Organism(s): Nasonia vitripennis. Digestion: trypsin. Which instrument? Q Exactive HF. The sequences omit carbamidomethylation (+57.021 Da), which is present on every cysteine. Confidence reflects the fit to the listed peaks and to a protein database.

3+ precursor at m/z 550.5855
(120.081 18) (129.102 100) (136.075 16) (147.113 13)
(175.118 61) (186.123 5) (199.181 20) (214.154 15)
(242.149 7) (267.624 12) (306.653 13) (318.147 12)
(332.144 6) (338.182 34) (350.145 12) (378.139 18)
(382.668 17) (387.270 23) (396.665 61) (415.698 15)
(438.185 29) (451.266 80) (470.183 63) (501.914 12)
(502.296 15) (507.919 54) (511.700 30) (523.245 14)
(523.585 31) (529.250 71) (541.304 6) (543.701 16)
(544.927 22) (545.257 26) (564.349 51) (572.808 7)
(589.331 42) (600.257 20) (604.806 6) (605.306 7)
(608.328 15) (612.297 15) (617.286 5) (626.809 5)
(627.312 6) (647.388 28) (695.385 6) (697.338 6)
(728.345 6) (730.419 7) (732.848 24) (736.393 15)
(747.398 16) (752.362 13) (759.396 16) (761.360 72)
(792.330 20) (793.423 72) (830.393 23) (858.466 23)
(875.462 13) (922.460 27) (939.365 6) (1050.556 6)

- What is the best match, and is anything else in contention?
  1. [Gln->pyro-Glu]-QEHREEM[Oxidation]M[Oxidation]LLYR: secure, 99%

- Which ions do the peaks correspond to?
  {"175.118": "y1", "338.182": "y2", "451.266": "y3", "564.349": "y4", "378.139": "b3", "267.624": "b4^2+", "332.144": "b5^2+", "792.330": "b6", "396.665": "b6^2+", "939.365": "b7", "470.183": "b7^2+", "543.701": "b8^2+", "647.388": "y5-CH4SO", "350.145": "a3", "529.250": "parent-CH4SO^3+", "136.075": "Y immonium"}
Likely interfering peptide: KGPDSDKEGFSDLVR [z=3] - b2 186.123, y3 387.270, y4 502.296, y5 589.331, b6 600.257, y6 736.393, y7 793.423, y8 922.460, y9 1050.556